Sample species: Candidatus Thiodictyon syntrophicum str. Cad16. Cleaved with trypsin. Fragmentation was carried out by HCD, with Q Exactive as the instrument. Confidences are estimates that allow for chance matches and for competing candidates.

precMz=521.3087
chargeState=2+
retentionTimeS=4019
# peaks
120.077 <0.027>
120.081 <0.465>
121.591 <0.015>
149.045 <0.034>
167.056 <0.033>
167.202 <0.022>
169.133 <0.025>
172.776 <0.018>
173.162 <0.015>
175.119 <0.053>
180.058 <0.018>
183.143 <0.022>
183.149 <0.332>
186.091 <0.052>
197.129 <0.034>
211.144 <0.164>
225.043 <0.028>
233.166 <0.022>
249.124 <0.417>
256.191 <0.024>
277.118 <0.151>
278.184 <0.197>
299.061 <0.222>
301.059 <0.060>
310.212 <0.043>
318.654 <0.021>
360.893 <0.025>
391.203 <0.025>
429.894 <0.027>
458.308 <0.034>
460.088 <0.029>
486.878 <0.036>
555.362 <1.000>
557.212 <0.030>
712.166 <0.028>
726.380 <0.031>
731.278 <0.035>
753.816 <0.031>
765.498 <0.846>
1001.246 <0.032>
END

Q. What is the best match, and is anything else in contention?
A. FEPLPVLAR
ID confidence: 0.95

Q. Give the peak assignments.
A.
175.12  y1
458.31  y4
555.36  y5
278.18  y5++
765.50  y7
277.12  b2
249.12  a2
169.13  internal PV-CO
183.15  internal PL-CO
197.13  internal PV
211.14  internal PL
310.21  internal LPV
120.08  immonium F